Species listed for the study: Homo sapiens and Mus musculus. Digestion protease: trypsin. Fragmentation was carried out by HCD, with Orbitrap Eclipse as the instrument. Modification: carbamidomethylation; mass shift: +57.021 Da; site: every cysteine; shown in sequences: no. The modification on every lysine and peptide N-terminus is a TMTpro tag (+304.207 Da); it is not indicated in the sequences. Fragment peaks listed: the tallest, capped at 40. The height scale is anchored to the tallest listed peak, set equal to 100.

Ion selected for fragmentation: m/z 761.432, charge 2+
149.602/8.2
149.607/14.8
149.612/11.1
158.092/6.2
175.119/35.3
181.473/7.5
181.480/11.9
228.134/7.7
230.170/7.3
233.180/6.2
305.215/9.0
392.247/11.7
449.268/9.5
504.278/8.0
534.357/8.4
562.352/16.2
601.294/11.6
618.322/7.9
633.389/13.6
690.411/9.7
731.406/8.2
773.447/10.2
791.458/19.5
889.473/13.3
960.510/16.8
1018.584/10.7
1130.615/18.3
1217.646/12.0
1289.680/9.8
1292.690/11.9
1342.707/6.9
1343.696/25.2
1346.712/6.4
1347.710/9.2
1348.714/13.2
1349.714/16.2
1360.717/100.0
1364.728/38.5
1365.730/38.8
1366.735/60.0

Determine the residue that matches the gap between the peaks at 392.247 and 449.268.
The residue matching the gap of 57.021 is glycine (G), residue mass 57.021.

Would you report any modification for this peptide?
The answer is no.

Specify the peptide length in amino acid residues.
12 residues.

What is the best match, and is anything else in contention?
1) SGLAGTINLSER, 0.99

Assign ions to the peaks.
175.119 y1+
504.278 y4+
618.322 y5+
731.406 y6+
889.473 y8+
960.510 y9+
1130.615 y11+
392.247 b1+
449.268 b2+
562.352 b3+
633.389 b4+
690.411 b5+
791.458 b6+
1018.584 b8+
158.092 y1-NH3+
601.294 y5-NH3+
773.447 b6-H2O+
534.357 a3+
305.215 intact tag

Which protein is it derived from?
DmX-like protein 1 (DMXL1, Q9Y485, Homo sapiens), residues 1844 to 1855 (shared; other genes: 1).

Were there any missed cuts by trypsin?
It has none.

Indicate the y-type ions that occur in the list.
y1, y4, y5, y6, y8, y9 and y11.

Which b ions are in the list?
b1, b2, b3, b4, b5, b6 and b8.